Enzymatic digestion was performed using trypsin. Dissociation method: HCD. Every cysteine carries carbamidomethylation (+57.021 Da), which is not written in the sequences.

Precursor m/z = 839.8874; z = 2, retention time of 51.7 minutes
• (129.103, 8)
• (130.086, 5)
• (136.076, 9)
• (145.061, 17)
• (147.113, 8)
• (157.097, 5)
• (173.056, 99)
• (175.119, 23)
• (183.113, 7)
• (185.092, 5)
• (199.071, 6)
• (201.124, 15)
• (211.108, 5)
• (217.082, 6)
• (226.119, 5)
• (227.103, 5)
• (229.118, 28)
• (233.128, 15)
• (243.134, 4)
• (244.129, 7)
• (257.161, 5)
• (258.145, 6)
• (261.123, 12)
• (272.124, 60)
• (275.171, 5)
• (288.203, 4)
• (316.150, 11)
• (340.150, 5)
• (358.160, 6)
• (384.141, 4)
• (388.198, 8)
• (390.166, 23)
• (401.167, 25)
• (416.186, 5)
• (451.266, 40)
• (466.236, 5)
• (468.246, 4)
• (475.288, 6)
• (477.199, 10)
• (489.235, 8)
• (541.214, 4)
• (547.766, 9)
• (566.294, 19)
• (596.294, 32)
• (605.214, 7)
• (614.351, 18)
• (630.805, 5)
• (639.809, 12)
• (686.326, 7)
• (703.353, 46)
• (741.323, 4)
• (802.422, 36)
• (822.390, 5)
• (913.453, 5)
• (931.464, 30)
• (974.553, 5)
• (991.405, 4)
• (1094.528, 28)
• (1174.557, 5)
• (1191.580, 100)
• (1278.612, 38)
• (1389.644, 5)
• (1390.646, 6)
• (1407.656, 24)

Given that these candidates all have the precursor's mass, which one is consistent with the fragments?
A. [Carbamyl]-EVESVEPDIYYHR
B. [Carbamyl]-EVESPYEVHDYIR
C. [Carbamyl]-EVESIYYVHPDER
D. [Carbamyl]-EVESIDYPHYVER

B fits best. Tally of matched b and y ions: 9 for A, 18 for B, 10 for C and 11 for D.

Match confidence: 0.99
Peak labels: y_9 (1191.580), b_1 (173.056), b_2 (272.124), y_5 (703.353), y_3 (451.266), y_10 (1278.612), y_6 (802.422), y_9(2+) (596.294), y_7 (931.464), y_8 (1094.528), internal VE (229.118), b_3 (401.167), y_11 (1407.656), internal PYE (390.166), y_1 (175.119), y_4 (566.294), a_1 (145.061), internal VE-28 (201.124), internal PY-28 (233.128), internal PY (261.123), y_10(2+) (639.809), internal VES (316.150), internal ESPY (477.199), imm. Y (136.076), y_8(2+) (547.766), internal PYEV (489.235), y_5-17 (686.326), a_2 (244.129), internal ES-18 (199.071), internal ES (217.082), y_11-18 iso1 (1390.646), y_11-18 (1389.644), y_10-18(2+) (630.805), internal SP (185.092), internal SP-28 (157.097), y_7(2+) (466.236), internal VE-18 (211.108), y_9-17 (1174.557), y_7-18 (913.453), internal PYEVHD (741.323), y_2 (288.203)